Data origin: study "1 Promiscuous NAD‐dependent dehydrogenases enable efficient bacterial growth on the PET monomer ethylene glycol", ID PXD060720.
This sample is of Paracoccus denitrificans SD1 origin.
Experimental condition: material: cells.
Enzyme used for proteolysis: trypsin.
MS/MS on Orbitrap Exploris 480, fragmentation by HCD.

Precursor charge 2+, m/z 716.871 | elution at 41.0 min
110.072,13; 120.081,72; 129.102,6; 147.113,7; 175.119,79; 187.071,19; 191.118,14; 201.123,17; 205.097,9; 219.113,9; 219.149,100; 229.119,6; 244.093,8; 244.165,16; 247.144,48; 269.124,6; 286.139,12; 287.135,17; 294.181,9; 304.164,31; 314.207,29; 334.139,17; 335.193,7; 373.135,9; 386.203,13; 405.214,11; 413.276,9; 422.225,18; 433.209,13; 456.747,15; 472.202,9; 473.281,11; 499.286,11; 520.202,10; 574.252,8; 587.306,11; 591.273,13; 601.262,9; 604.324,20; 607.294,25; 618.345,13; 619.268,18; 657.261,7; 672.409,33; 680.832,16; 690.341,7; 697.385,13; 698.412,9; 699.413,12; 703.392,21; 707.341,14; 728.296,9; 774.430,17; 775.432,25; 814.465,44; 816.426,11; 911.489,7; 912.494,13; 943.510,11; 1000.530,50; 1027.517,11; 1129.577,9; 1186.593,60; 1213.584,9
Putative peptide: VFGEGEVPPVSSTK
Assignment confidence: very strong, 99%
Monoisotopic mass: 1431.7246 Da; Bonds covered: 9 of 13; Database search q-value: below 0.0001; Source protein: 3-oxoacyl-[acyl-carrier-protein] synthase 1 (Pden_1650, A1B2K3); Taxon: Paracoccus denitrificans
Peaks accounted for:
| m/z | ion |
|---|---|
| 219.149 | a2 |
| 120.081 | Imm-F |
| 1186.593 | y12 |
| 1000.530 | y10 |
| 247.144 | b2 |
| 814.465 | y8 |
| 304.164 | b3 |
| 187.071 | int. GE |
| 619.268 | b6 |
| 422.225 | y4 |
| 334.139 | int. FGE |
| 201.123 | int. EV-CO |
| 697.385 | y7-H2O |
| 591.273 | a6 |
| 618.345 | y6 |
| 433.209 | b4 |
| 286.139 | int. GEV |
| 943.510 | y9 |
| 405.214 | a4 |
| 373.135 | int. GEGE |
| 601.262 | b6-H2O |
| 205.097 | int. FG |
| 1129.577 | y11 |
| 294.181 | int. VPP |
| 244.093 | int. GEG |
| 147.113 | y1 |
| 335.193 | y3 |
| 229.119 | int. EV |
| 129.102 | y1-H2O |
Likely also present: AFGEDHAVMGGLAR/2 at m/z 715.84, with y1 175.119, b2 219.113, y5 473.281, b5 520.202, y6 604.324, b6 657.261, y7 703.392, b7 728.296, y8 774.430, y9 911.489